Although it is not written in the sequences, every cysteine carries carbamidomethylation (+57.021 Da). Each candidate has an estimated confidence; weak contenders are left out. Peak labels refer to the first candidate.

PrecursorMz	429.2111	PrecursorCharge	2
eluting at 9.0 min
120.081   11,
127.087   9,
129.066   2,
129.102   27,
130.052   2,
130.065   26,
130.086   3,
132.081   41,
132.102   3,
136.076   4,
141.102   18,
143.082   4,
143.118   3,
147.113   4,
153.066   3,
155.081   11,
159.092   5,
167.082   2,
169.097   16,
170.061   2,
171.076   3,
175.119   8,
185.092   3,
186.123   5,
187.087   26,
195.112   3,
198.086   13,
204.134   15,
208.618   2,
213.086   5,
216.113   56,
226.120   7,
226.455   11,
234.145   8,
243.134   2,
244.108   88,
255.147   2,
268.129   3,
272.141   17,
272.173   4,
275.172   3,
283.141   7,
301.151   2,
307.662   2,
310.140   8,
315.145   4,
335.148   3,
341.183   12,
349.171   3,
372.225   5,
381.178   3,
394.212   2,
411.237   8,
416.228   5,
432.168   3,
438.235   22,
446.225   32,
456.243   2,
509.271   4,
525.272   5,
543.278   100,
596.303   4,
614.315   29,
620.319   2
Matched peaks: 234.145 (y2 +KS); 349.171 (y3 +D); 446.225 (y4 +P); 543.278 (y5 +P); 272.141 (y5^2); 614.315 (y6 +A); 307.662 (y6^2); 244.108 (b2 +GW); 315.145 (b3 +A); 525.272 (y5-H2O); 596.303 (y6-H2O); 216.113 (a2); 141.102 (int(AP-CO)); 169.097 (int(AP)); 185.092 (int(PD-CO)); 195.112 (int(PP)); 213.086 (int(PD)); 310.140 (int(PPD)); 341.183 (int(PDK)); 381.178 (int(APPD)); 438.235 (int(PPDK)); 159.092 (imm W)
Suggested sequence: GWAPPDKS (prob. 98%)
Modified residues: none | Chemical formula: C39H56N10O12 | Theoretical neutral mass: 856.4079 Da | Precursor error: -0.3 ppm | Protein: Metalloproteinase inhibitor 3 (TIMP3, P35625) | Protein positions: 197-204 | Protein's organism: Homo sapiens | Measured neutral mass: 856.408 Da | Order not shown by the fragments: G1-W2, K7-S8

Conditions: Source organism: Homo sapiens. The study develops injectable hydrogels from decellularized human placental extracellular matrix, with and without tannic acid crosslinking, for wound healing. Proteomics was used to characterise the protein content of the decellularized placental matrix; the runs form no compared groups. Conditions of this sample: material: decellularized placental extracellular matrix. The protease used was trypsin. Instrument = Orbitrap Exploris 480.